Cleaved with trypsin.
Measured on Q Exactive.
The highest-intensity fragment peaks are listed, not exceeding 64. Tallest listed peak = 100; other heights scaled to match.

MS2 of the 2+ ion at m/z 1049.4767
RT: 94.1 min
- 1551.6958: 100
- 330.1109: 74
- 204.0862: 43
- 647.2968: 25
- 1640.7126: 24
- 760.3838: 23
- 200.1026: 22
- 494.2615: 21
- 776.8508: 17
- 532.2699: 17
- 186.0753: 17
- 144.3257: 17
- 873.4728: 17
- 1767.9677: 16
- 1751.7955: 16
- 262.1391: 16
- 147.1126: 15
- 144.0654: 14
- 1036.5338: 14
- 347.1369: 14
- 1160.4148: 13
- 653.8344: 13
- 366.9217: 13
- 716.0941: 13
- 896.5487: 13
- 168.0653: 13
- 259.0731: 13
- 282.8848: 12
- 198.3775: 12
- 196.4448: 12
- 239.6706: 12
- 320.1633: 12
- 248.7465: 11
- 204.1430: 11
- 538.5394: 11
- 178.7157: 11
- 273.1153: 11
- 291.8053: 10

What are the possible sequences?
QAM[Oxidation]LSPEEC[Carbamidomethyl]YILDNGVDK
Confidence in the match: 99%

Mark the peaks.
y13 1551.6958
b3-NH3 330.1109
y6 647.2968
y7 760.3838
b2 200.1026
y5 532.2699
y8 873.4728
y15 1751.7955
y2 262.1391
y1 147.1126
y9 1036.5338
b3 347.1369

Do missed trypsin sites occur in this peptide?
No site was missed.